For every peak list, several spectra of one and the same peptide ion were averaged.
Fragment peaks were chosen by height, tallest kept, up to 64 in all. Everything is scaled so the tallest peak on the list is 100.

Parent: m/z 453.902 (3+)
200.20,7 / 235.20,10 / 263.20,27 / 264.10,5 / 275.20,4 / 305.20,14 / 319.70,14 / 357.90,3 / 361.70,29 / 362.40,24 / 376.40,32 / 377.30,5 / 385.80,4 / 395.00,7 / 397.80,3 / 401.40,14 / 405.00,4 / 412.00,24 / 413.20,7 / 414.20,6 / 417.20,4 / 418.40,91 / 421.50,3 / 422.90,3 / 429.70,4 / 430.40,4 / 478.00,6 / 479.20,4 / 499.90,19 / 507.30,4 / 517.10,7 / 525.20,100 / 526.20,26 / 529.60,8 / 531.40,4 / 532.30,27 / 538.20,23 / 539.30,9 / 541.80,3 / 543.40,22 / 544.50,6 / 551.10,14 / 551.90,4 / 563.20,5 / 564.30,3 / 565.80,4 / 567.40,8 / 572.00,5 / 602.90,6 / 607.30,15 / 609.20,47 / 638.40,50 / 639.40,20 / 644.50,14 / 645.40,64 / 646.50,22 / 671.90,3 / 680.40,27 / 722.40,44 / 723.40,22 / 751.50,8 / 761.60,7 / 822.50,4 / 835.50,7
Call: HDDAVALLYSGAK (high)
Mods: none | Elemental formula: C60H94N16O20 | Share of listed intensity explained: 65% | Backbone bonds with an ion: 8 of 12 | From protein: Golgi to ER traffic protein 4 (get4, O74432) | Residues: 36-48 | Protein's organism: Schizosaccharomyces pombe | Residues the ladder does not order: H1-V5
Identified fragments: 235.20 -> b2-H2O, 263.20 -> y5^2, 275.20 -> y3, 305.20 -> b6^2, 319.70 -> y6^2, 361.70 -> b7^2, 376.40 -> y7^2, 412.00 -> y8^2, 418.40 -> b8^2, 499.90 -> b9^2, 507.30 -> y5-H2O, 525.20 -> y5, 526.20 -> y5 isotope, 538.20 -> b5, 539.30 -> b5 isotope, 543.40 -> b10^2, 572.00 -> b11^2, 607.30 -> b12^2, 609.20 -> b6, 638.40 -> y6, 639.40 -> y6 isotope, 722.40 -> b7, 723.40 -> b7 isotope, 751.50 -> y7, 822.50 -> y8, 835.50 -> b8

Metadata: The sample was sourced from Schizosaccharomyces pombe. Ion dissociation was performed by CID. Fragments were measured at unit resolution, so match them within 0.5 m/z.